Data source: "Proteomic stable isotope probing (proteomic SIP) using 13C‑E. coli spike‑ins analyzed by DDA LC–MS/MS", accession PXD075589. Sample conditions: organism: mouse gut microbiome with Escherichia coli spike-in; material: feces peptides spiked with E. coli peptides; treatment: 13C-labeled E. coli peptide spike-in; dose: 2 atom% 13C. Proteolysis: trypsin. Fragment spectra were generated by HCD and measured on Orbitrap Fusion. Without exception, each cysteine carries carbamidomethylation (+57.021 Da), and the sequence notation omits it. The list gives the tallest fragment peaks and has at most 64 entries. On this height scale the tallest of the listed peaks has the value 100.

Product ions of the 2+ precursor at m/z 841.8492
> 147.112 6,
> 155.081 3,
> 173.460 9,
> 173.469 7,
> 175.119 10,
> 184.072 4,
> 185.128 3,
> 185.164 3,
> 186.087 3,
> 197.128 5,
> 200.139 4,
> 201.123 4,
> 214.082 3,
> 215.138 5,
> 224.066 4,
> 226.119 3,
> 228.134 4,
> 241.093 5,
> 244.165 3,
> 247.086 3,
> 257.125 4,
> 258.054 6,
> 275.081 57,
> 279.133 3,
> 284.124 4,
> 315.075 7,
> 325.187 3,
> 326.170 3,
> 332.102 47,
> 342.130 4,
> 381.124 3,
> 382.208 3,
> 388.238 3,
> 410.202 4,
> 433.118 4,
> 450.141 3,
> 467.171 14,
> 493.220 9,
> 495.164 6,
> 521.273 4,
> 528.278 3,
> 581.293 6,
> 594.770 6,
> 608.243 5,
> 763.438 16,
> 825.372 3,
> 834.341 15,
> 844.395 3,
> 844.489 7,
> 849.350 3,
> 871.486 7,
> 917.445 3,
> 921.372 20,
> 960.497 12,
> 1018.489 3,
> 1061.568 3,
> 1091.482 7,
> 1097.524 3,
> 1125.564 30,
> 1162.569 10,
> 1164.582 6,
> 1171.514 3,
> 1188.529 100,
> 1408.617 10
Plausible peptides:
* NCGYPGISPEDCASR (99%)
Calculated mass: 1681.6825 Da
Precursor error: +0.8 ppm
Bonds covered: 9 of 14
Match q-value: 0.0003
Neutral mass: 1681.684 Da
Fragment matches:
155.081  internal PG
175.119  y1+
201.123  internal IS
247.086  a2+
258.054  b2-NH3+
275.081  b2+
315.075  b3-NH3+
332.102  b3+
342.130  internal PED
381.124  internal CGY
467.171  a4+
493.220  y4+
495.164  b4+
581.293  internal PGISPE
594.770  y11++
608.243  y5+
834.341  y7+
849.350  b8+
921.372  y8+
1091.482  y10+
1171.514  y11-NH3+
1188.529  y11+
1408.617  y13+